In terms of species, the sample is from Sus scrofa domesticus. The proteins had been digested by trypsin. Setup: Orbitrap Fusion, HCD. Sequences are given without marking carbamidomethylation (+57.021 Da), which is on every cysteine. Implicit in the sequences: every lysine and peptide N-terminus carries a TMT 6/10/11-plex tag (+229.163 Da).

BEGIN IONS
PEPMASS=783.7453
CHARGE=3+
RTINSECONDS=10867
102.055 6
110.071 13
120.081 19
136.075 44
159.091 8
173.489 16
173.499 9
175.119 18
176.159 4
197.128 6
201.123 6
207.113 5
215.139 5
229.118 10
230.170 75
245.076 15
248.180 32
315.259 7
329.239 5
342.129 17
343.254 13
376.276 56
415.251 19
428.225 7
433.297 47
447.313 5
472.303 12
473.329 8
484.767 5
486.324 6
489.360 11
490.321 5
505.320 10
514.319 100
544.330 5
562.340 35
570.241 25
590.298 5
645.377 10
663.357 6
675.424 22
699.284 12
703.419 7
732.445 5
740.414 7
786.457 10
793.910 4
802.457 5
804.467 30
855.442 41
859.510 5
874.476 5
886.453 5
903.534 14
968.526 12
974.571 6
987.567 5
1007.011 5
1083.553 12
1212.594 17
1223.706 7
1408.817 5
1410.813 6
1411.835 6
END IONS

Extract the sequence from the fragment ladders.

At charge 3+, a precursor m/z of 783.7453 gives a neutral mass of 2348.214 Da.

y ions in order from the C-terminus, measured from water plus a proton (19.018):
y1 376.276: +357.258 = K(+229.16)
y2 433.297: +57.021 = G
y3 562.340: +129.043 = E
y4 675.424: +113.084 = L/I
y5 804.467: +129.043 = E
y6 903.534: +99.067 = V
y7 974.571: +71.037 = A
The whole peptide (MH+) lies 1374.65 above the last y ion, matching an unread stretch

The b ions, taken from the N-terminus, build up from a proton (1.007):
b2 415.251: +414.244 = a gap that could be A + N, or G + Q, after taking off the terminal +229.16
b3 514.319: +99.068 = V
b5 740.414: +226.095 = a gap that could be E + P
b6 855.442: +115.028 = D
b7 968.526: +113.084 = L/I
b8 1083.553: +115.027 = D
b9 1212.594: +129.041 = E

b 1212.594 plus y 974.571 differs from the neutral mass plus two protons by 163.06 = Y

So far the sequence reads <gap 414.244>V<gap 226.095>DLDEYAVELEGK, with masses in place of the unread parts. L stands for leucine or isoleucine, which have the same mass.

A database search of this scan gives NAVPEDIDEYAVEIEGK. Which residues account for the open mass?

Gap 414.244 -> (tmt)-NA (414.243)
Gap 226.095 -> PE (226.095)
The whole peptide comes to 2348.215 Da, against 2348.214 measured.

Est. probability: 99%
Annotated peaks: {"102.06": "E immonium", "136.08": "Y immonium", "197.13": "VP internal", "201.12": "DI-CO internal", "229.12": "DI internal", "230.17": "whole tag", "245.08": "ED internal", "342.13": "PED internal", "376.28": "y1+", "415.25": "b2+", "433.30": "y2+", "486.32": "a3+", "514.32": "b3+", "544.33": "y3-H2O+", "562.34": "y3+", "570.24": "PEDID internal", "675.42": "y4+", "699.28": "PEDIDE internal", "740.41": "b5+", "786.46": "y5-H2O+", "804.47": "y5+", "855.44": "b6+", "903.53": "y6+", "968.53": "b7+", "974.57": "y7+", "1083.55": "b8+", "1212.59": "b9+"}